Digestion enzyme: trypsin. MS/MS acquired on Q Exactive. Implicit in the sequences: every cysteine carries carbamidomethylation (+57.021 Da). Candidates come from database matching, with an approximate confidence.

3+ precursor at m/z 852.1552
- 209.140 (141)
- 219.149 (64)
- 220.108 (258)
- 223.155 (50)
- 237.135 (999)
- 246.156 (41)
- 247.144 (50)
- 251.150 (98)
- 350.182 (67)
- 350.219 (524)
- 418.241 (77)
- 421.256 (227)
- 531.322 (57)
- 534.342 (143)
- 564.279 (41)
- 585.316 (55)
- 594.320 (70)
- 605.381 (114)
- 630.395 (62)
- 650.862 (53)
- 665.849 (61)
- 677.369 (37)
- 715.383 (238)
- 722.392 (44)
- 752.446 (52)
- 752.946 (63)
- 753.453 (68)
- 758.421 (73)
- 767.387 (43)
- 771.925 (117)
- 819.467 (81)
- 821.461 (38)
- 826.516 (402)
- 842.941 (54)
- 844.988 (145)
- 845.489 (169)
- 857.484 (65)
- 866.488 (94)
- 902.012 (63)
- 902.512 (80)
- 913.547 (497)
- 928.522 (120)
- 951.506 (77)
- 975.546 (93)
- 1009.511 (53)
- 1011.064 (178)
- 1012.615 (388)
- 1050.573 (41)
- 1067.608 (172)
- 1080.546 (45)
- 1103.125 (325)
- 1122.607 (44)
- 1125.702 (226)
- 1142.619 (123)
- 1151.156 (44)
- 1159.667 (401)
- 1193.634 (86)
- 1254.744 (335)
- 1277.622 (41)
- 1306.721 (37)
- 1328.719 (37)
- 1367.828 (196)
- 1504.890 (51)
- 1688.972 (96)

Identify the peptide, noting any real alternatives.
{"VHLALAFNPSHLEIVSPVVIGSVR": "99%"}

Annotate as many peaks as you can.
y4 at 418.241 | y5 at 531.322 | y6 at 630.395 | y8 at 826.516 | y9 at 913.547 | y10 at 1012.615 | y11 at 1125.702 | y12 at 1254.744 | y13 at 1367.828 | y14 at 1504.890 | y14++ at 752.946 | y16 at 1688.972 | y16++ at 844.988 | y17++ at 902.012 | y18++ at 975.546 | y19++ at 1011.064 | y20++ at 1067.608 | y21++ at 1103.125 | y22++ at 1159.667 | b2 at 237.135 | b3 at 350.219 | b4 at 421.256 | b5 at 534.342 | b6 at 605.381 | b7 at 752.446 | b8 at 866.488 | b10 at 1050.573 | b11++ at 594.320 | b12++ at 650.862 | b13++ at 715.383 | b14++ at 771.925 | b15++ at 821.461 | y22-NH3++ at 1151.156 | b11-H2O++ at 585.316 | a2 at 209.140 | internal HL-CO at 223.155 | internal HL at 251.150 | internal PSHLE at 564.279 | internal PSHLEI at 677.369 | y14++ 13C at 753.453 | y16++ 13C at 845.489 | y17++ 13C at 902.512

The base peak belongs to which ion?
That's b2 at m/z 237.135, in other words the first 2 residues (VH), charge 1+.